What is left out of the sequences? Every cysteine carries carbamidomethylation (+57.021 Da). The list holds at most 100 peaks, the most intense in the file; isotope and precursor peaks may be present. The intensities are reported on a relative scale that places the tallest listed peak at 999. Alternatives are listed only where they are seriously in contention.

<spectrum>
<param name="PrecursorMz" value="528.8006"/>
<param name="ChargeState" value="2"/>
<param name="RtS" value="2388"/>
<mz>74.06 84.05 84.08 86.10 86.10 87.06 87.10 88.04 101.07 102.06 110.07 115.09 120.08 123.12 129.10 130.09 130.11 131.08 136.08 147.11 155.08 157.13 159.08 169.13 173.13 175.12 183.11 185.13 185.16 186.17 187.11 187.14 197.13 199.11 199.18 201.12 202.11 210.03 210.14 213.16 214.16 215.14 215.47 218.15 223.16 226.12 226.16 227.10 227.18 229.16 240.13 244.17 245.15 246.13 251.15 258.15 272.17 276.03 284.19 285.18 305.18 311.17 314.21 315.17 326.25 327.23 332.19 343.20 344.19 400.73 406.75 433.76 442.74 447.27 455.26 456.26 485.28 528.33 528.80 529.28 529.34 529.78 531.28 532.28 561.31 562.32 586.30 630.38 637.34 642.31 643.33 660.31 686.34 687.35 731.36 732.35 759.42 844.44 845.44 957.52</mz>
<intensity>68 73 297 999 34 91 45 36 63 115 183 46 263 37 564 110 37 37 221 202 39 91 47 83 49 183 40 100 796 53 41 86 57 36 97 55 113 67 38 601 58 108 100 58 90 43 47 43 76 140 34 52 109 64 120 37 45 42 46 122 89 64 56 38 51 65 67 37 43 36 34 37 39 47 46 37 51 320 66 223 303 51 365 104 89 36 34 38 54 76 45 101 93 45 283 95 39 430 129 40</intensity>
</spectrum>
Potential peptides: {"VLLAEPESAK": "99%"}
Backbone bonds with an ion: 7 of 9
From protein: Uncharacterized protein (Esi_0094_0064, D7G920)
Protein positions: 169-178
Precursor neutral mass: 1055.587 Da
Order not fixed by the main ion series: V1-L2, P6-E7
Labelled peaks: 147.11 is y1; 218.15 is y2; 305.18 is y3; 531.28 is y5; 660.31 is y6; 731.36 is y7; 844.44 is y8; 213.16 is b2; 326.25 is b3; 129.10 is y1-H2O; 130.09 is y1-NH3; 201.12 is y2-NH3; 642.31 is y6-H2O; 185.16 is a2; 528.80 is prec++; 131.08 is int SA-CO; 157.13 is int LA-CO; 159.08 is int SA; 185.13 is int LA; 199.11 is int EP-CO; 199.18 is int LL-CO; 227.10 is int EP; 227.18 is int LL; 84.05 is Imm-E-H2O; 84.08 is Imm-K-NH3; 86.10 is Imm-L/I; 102.06 is Imm-E; 87.10 is Imm-L/I iso1; 130.11 is y1-H2O iso1; 186.17 is a2 iso1; 214.16 is b2 iso1; 532.28 is y5 iso1; 732.35 is y7 iso1; 845.44 is y8 iso1

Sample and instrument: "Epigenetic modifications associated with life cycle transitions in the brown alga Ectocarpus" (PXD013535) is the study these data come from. The origin of the sample is Ectocarpus siliculosus. Sample details: strain: Ec32; material: histones from isolated nuclei; extract: acid-extracted histones, SDS-PAGE gel band, protease digest. The proteins had been digested by trypsin. Data were collected with HCD fragmentation on Q Exactive HF-X.